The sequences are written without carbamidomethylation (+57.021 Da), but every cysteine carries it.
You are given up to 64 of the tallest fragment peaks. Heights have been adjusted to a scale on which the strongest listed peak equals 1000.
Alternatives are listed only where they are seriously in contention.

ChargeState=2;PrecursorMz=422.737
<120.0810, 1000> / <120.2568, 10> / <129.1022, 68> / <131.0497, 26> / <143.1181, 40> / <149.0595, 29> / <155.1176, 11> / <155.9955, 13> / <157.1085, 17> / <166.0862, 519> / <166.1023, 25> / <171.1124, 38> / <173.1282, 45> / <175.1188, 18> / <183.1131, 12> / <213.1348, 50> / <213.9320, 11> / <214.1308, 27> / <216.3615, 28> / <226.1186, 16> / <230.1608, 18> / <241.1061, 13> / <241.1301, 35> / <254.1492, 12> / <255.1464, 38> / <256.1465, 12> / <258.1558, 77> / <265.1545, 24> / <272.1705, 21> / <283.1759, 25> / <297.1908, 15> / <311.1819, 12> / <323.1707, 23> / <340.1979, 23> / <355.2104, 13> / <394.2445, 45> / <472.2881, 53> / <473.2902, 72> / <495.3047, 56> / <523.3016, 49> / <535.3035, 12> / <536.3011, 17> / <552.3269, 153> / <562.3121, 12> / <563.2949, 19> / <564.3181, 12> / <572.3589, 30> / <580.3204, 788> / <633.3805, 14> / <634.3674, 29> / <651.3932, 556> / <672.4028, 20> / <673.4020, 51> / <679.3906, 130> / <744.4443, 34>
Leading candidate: RTPPAGVF, probability 0.95
Chemical formula: C39H61N11O10
Calculated monoisotopic mass: 843.4603 Da
Matched intensity: 78%
Bond coverage: 5 of 7
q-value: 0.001
Neutral mass: 843.459 Da
Peptide ends: one end was not made by the enzyme
Order taken from the database: R1-T2, P4-A5
Ions assigned: 166.0862 y1 +F, 265.1545 y2 +V, 258.1558 b2 +RT, 355.2104 b3 +P, 523.3016 b5 +PA, 580.3204 b6 +G, 679.3906 b7 +V, 340.1979 b7++, 241.1301 b2-NH3, 562.3121 b6-H2O, 563.2949 b6-NH3, 230.1608 a2, 495.3047 a5, 552.3269 a6, 651.3932 a7, 226.1186 PAG internal, 323.1707 PPAG internal, 120.0810 Imm-F

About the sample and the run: Proteins were proteolysed with trypsin. Spectra were acquired on Q Exactive HF.